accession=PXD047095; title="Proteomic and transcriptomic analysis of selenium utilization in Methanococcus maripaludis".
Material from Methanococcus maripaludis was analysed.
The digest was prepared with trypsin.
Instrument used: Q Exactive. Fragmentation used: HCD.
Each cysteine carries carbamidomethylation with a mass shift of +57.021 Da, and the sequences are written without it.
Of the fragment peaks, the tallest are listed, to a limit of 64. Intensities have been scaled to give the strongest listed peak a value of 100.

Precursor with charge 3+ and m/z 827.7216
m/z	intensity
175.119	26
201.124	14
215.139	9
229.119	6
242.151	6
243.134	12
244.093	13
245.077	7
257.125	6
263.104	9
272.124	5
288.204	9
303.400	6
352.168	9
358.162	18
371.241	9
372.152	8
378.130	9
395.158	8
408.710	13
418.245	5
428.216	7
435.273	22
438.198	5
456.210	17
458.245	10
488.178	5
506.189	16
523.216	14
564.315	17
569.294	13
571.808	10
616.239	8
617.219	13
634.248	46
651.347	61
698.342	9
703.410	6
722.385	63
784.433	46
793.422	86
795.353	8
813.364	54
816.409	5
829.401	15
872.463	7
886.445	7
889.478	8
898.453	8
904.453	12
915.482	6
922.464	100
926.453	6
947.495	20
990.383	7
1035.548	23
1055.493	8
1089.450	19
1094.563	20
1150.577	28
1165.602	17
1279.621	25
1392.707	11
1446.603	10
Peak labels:
175.119  y1 +R
288.204  y2 +L
435.273  y3 +F
564.315  y4 +E
651.347  y5 +S
722.385  y6 +A
793.422  y7 +A
922.464  y8 +E
1035.548  y9 +I
1150.577  y10 +D
1279.621  y11 +E
1392.707  y12 +I
263.104  b2 +FD
378.130  b3 +D
506.189  b4 +Q
634.248  b5 +Q
990.383  b9
1089.450  b10 +V
1446.603  b13 +IED
418.245  y3-17
904.453  y8-18
488.178  b4-18
616.239  b5-18
617.219  b5-17
201.124  int(DI-28)
215.139  int(IE-28)
229.119  int(DI)
243.134  int(IE)
244.093  int(DQ)
245.077  int(ED)
257.125  int(QQ)
272.124  int(N(+0.98)GV)
358.162  int(IED)
372.152  int(DQQ)
456.210  int(PSN(+0.98)GV)
569.294  int(PSN(+0.98)GVI)
Top hit: FDDQQPSN(+0.98)GVIEDIEAASEFLR
How sure: strong, 95%
Calculated monoisotopic mass: 2480.1343 Da; Explained intensity: 69%; Backbone bonds with an ion: 17 of 21; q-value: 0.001; Species: Methanococcus maripaludis; Measured neutral mass: 2480.143 Da